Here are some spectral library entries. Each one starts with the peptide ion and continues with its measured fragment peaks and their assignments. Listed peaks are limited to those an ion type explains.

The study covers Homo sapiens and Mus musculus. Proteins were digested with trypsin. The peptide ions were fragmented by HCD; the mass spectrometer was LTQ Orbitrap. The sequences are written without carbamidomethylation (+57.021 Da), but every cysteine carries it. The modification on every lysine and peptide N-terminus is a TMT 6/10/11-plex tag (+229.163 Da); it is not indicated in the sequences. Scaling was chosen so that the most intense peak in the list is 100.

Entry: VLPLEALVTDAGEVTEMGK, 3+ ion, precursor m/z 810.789
productMz 183.112; i 9; id int(VT-H2O)
productMz 183.149; i 7; id int(LP-CO)
productMz 187.071; i 10; id int(DA)
productMz 201.122; i 11; id int(VT)
productMz 211.143; i 8; id int(LP)
productMz 217.081; i 6; id int(TD)
productMz 230.169; i 43; id whole tag
productMz 258.107; i 7; id int(AGE)
productMz 301.243; i 5; id a1
productMz 329.238; i 13; id b1
productMz 340.186; i 8; id int(PLE)
productMz 376.275; i 35; id y1
productMz 411.222; i 5; id int(PLEA)
productMz 433.297; i 49; id y2
productMz 442.322; i 40; id b2
productMz 524.307; i 5; id int(PLEAL)
productMz 564.337; i 37; id y3
productMz 652.459; i 24; id b4
productMz 675.370; i 4; id y4-H2O
productMz 693.379; i 20; id y4
productMz 781.500; i 49; id b5
productMz 794.427; i 39; id y5
productMz 824.544; i 5; id a6
productMz 852.538; i 100; id b6
productMz 893.495; i 13; id y6
productMz 965.622; i 41; id b7
productMz 1022.537; i 4; id y7
productMz 1064.689; i 14; id b8
productMz 1079.558; i 13; id y8
Probability correct: 0.99

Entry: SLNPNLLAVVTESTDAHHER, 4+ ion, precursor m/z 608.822
productMz 110.071; i 4; id imm H
productMz 143.118; i 10; id int(AV-CO)
productMz 157.134; i 3; id int(LA-CO)
productMz 171.113; i 13; id int(AV)
productMz 171.149; i 8; id int(VV-CO)
productMz 173.128; i 3; id int(VT-CO)
productMz 175.119; i 9; id y1
productMz 183.113; i 4; id int(VT-H2O)
productMz 184.108; i 3; id int(NP-CO)
productMz 185.128; i 10; id int(LA)
productMz 199.144; i 4; id int(VV)
productMz 201.123; i 5; id int(VT)
productMz 203.102; i 6; id int(TE-CO)
productMz 212.103; i 27; id int(NP)
productMz 227.175; i 3; id int(LL)
productMz 230.170; i 4; id whole tag
productMz 231.097; i 6; id int(TE)
productMz 270.181; i 3; id int(AVV)
productMz 284.197; i 5; id int(LAV)
productMz 298.212; i 2; id int(LLA)
productMz 304.161; i 8; id y2
productMz 317.202; i 8; id b1
productMz 325.187; i 3; id int(LNP)
productMz 402.292; i 4; id a2
productMz 424.194; i 4; id y3-NH3
productMz 430.287; i 16; id b2
productMz 441.220; i 14; id y3
productMz 476.715; i 6; id y8^2
productMz 516.335; i 8; id a3
productMz 532.230; i 3; id y9-H2O^2
productMz 541.236; i 3; id y9^2
productMz 544.330; i 100; id b3
productMz 578.279; i 11; id y4
productMz 591.760; i 10; id y10^2
productMz 632.289; i 3; id y5-NH3
productMz 641.294; i 5; id y11^2
productMz 649.316; i 27; id y5
productMz 727.430; i 5; id a5
productMz 738.399; i 4; id b5-NH3
productMz 755.425; i 44; id b5
productMz 764.343; i 9; id y6
productMz 840.514; i 5; id a6
productMz 865.391; i 9; id y7
productMz 868.509; i 13; id b6
productMz 952.422; i 25; id y8
productMz 1063.454; i 3; id y9-H2O
productMz 1081.464; i 14; id y9
productMz 1164.501; i 2; id y10-H2O
productMz 1165.494; i 3; id y10-NH3
productMz 1182.512; i 26; id y10
productMz 1281.579; i 9; id y11
Probability correct: 0.99

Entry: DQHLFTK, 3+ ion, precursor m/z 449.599
productMz 110.071; i 61; id imm H
productMz 120.081; i 10; id imm F
productMz 223.155; i 2; id int(HL-CO)
productMz 230.170; i 24; id whole tag
productMz 251.150; i 1; id int(HL)
productMz 266.124; i 1; id int(QH)
productMz 297.148; i 2; id b3-NH3^2
productMz 305.661; i 16; id b3^2
productMz 345.197; i 49; id b1
productMz 362.204; i 2; id b4^2
productMz 376.276; i 25; id y1
productMz 445.261; i 29; id a2
productMz 459.312; i 2; id y2-H2O
productMz 473.256; i 100; id b2
productMz 477.323; i 42; id y2
productMz 582.320; i 27; id a3
productMz 593.288; i 2; id b3-NH3
productMz 606.381; i 4; id y3-H2O
productMz 610.314; i 37; id b3
productMz 624.392; i 41; id y3
productMz 723.400; i 2; id b4
productMz 737.475; i 8; id y4
Probability correct: 0.99

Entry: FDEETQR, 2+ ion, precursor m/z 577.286
productMz 112.087; i 10; id imm R-NH3
productMz 120.081; i 17; id imm F
productMz 158.092; i 25; id y1-NH3
productMz 175.119; i 100; id y1
productMz 217.081; i 5; id int(DE-CO)
productMz 230.113; i 8; id int(TQ)
productMz 230.170; i 75; id whole tag
productMz 245.076; i 12; id int(DE)
productMz 286.150; i 13; id y2-NH3
productMz 303.177; i 8; id y2
productMz 349.243; i 9; id a1
productMz 374.119; i 5; id int(DEE)
productMz 377.239; i 11; id b1
productMz 387.199; i 5; id y3-NH3
productMz 404.225; i 21; id y3
productMz 492.265; i 53; id b2
productMz 533.267; i 12; id y4
productMz 593.313; i 17; id a3
productMz 621.307; i 42; id b3
productMz 644.298; i 7; id y5-H2O
productMz 662.309; i 44; id y5
productMz 722.356; i 24; id a4
productMz 750.349; i 47; id b4
productMz 777.336; i 12; id y6
productMz 823.403; i 11; id a5
productMz 833.387; i 12; id b5-H2O
productMz 851.400; i 12; id b5
Probability correct: 0.99